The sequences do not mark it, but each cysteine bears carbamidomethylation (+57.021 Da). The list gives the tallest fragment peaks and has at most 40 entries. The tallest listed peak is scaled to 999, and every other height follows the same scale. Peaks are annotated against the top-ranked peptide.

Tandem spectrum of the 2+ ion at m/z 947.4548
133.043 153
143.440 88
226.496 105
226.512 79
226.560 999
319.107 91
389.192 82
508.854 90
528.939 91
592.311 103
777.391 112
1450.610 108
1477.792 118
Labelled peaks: {"592.311": "y5", "777.391": "y7 +GQ", "319.107": "b3 +SAC", "133.043": "Imm-C(cam)"}
Top hit: SACVGETEIGIGQTSAWK
Estimated probability: 0.60
Observed mass: 1892.895 Da

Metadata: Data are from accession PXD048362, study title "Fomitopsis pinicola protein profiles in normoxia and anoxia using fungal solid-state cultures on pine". Derived from Fomitopsis pinicola. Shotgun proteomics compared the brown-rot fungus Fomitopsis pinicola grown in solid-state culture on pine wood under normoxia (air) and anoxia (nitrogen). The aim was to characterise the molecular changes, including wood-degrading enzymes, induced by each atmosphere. The protease here was trypsin. Spectrometer: Orbitrap Exploris 480.